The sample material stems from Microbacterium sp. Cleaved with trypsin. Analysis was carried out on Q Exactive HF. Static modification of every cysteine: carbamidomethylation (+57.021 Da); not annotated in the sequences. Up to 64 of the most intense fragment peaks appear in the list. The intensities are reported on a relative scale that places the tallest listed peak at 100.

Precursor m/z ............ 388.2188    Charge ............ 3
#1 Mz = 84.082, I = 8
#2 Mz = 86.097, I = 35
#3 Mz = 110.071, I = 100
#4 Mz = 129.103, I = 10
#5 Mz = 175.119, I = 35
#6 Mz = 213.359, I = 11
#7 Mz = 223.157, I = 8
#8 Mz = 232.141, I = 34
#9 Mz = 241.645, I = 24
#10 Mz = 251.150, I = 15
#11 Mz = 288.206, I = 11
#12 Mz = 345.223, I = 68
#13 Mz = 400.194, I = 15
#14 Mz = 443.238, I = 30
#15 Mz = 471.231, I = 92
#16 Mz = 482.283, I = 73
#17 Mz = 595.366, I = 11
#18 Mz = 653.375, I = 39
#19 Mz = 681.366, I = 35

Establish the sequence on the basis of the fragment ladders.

A neutral mass of 1161.635 Da follows from the precursor at m/z 388.2188 with charge 3+.

y ladder, read from the C-terminal end, beginning with water plus a proton (19.018):
y1 175.119: +156.101 = R
y2 232.141: +57.022 = G
y3 345.223: +113.082 = L/I
y4 482.283: +137.060 = H
y5 595.366: +113.083 = L/I
Whole peptide (MH+) minus the last y ion: 567.28 = an unassigned stretch

With a proton (1.007) as the starting point, the b ladder from the N-terminus reads:
b? 400.194: +399.187 = an unassigned stretch
b? 471.231: +71.037 = A
b? 681.366: +210.135 = tentatively L/I + P, order unknown

From b 471.231, y 595.366 and the neutral mass: 97.05 = P

The steps fix (399.187 Da)APLHLGR, where a mass stands for residues that they leave open. Leu and Ile weigh the same, so both are written L.

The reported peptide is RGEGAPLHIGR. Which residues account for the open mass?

Gap 399.187 -> RGEG (399.187)
Peptide mass: 1161.637 Da (calculated).

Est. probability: 99%
Marked peaks: 110.071 imm(H), 471.231 b5, 482.283 y4, 345.223 y3, 653.375 a7, 681.366 b7, 86.097 imm(L/I), 175.119 y1, 232.141 y2, 443.238 a5, 241.645 y4^2+, 400.194 b4, 251.150 LH internal, 595.366 y5, 223.157 LH-CO internal